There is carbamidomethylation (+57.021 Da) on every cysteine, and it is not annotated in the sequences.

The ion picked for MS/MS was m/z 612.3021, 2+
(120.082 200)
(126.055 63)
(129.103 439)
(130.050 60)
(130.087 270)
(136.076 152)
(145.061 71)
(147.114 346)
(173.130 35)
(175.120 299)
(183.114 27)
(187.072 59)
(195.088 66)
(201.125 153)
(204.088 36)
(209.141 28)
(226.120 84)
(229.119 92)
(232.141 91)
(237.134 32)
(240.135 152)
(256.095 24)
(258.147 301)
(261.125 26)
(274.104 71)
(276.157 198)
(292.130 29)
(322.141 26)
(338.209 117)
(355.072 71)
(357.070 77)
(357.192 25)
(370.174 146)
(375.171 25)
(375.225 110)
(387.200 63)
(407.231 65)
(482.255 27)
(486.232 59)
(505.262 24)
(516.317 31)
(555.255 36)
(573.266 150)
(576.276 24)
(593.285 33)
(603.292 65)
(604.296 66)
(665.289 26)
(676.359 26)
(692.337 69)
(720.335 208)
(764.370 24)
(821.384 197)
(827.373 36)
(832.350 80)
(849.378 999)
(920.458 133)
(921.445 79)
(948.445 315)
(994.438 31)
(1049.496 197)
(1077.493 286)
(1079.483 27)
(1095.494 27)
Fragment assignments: y1 +K (147.114), y2 +E (276.157), y3 +V (375.225), b3 +RAE (357.192), b4 +E (486.232), b5 +S (573.266), b6 +F (720.335), b7 +E (849.378), b8 +V (948.445), b9 +E (1077.493), y1-18 (129.103), y1-17 (130.087), y2-18 (258.147), y9-18 (1049.496), b5-18 (555.255), b7-17 (832.350), a6 (692.337), a7 (821.384), a8 (920.458), precursor-18^2 (603.292), internal EV-28 (201.125), internal EV (229.119), imm(F) (120.082)
First choice: RAEESFEVEK
Assignment confidence: secure
Elemental formula: C52H82N14O20; Error: +5.4 ppm; Intensity explained: 67%; Bond coverage: 7 of 9; Order not shown by the fragments: R1-E3

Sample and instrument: organism=Arabidopsis thaliana. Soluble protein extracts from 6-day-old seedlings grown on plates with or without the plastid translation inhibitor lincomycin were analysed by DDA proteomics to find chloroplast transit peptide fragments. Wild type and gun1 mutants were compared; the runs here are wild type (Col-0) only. Recorded for this sample: strain: Col-0; genotype: wild type; material: seedlings (cotyledons); treatment: none (no lincomycin); time: 6 days after sowing; extract: soluble protein fraction. Peptides were produced with trypsin as the protease. Which instrument? Q Exactive.